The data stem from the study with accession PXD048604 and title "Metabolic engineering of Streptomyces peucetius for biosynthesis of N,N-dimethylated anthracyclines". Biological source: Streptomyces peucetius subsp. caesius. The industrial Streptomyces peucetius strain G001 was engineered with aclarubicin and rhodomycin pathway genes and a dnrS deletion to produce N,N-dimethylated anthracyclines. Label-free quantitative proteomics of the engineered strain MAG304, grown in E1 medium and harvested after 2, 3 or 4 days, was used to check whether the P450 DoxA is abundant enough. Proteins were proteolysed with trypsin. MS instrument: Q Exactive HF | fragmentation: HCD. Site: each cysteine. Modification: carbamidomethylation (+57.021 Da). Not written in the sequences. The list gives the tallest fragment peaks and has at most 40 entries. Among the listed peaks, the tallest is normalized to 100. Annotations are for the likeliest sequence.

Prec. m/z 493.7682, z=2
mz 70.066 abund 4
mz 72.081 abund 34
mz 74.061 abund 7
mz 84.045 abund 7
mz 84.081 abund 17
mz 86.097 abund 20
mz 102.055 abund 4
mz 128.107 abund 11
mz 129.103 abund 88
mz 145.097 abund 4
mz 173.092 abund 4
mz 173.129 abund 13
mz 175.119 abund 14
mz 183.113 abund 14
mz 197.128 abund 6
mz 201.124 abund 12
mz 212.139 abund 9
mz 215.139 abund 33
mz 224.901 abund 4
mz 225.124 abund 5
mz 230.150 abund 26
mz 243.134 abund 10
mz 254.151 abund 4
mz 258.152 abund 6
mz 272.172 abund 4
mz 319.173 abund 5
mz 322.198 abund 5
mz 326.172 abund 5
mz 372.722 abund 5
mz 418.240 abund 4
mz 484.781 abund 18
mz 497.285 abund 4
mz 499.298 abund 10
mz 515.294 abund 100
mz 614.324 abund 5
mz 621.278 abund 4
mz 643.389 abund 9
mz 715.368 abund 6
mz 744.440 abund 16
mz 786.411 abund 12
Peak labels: imm V (72.081), imm L/I (86.097), b2-H2O+ (183.113), y1+ (175.119), a2+ (173.129), b2+ (201.124), y7+ (786.411), y4+ (499.298), imm T (74.061), b7+ (715.368), y5+ (614.324), imm P (70.066), b3-H2O+ (254.151), y2+ (272.172)
Suggested sequence: VTATDLNPR, probability 0.99
Mass error: +2.6 ppm
Backbone bonds with an ion: 5 of 8
From protein: Methyltransferase (OGH68_20180, A0ABY6I9M4)
Residues: 183-191
Precursor neutral mass: 985.522 Da